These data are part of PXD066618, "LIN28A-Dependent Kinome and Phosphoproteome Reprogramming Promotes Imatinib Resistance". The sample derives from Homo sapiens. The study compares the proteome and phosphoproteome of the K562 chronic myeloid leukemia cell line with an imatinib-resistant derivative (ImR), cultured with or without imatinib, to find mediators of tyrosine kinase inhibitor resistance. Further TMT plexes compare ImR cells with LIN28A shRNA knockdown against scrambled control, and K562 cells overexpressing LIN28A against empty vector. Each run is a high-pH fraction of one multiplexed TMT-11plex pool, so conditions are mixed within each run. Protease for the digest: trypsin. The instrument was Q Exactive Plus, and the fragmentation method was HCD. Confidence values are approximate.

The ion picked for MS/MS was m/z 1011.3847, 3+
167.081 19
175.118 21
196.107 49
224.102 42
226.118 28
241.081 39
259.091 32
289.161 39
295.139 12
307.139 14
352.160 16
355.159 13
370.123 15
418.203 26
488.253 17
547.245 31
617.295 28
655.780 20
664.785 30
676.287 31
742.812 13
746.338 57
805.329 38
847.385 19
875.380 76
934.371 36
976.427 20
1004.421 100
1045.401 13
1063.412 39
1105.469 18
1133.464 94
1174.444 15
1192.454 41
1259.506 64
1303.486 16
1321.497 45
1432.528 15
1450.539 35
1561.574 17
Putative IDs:
* (tmt)-EEEEEEEGS(ph)PQEEEEEEEEENR - 0.99
PTMs: a TMT 6/10/11-plex tag on the N-terminus and phosphorylation on S9
Elemental formula: C113[13C]4H176N28[15N]O63P
Calculated monoisotopic mass: 3031.1302 Da
Explained intensity: 82%
Taxon: Homo sapiens
Measured neutral mass: 3031.132 Da
Annotated peaks:
175.118	y1+
226.118	internal PQ
241.081	internal EE-H2O
259.091	internal EE
289.161	y2+
355.159	internal PQE
418.203	y3+
488.253	b2+
547.245	y4+
617.295	b3+
676.287	y5+
746.338	b4+
805.329	y6+
847.385	a5+
875.380	b5+
934.371	y7+
976.427	a6+
1004.421	b6+
1045.401	y8-H2O+
1063.412	y8+
1105.469	a7+
1133.464	b7+
1174.444	y9-H2O+
1192.454	y9+
1259.506	b9-H3PO4+
1303.486	y10-H2O+
1321.497	y10+
1432.528	y11-H2O+
1450.539	y11+
1561.574	y12-NH3+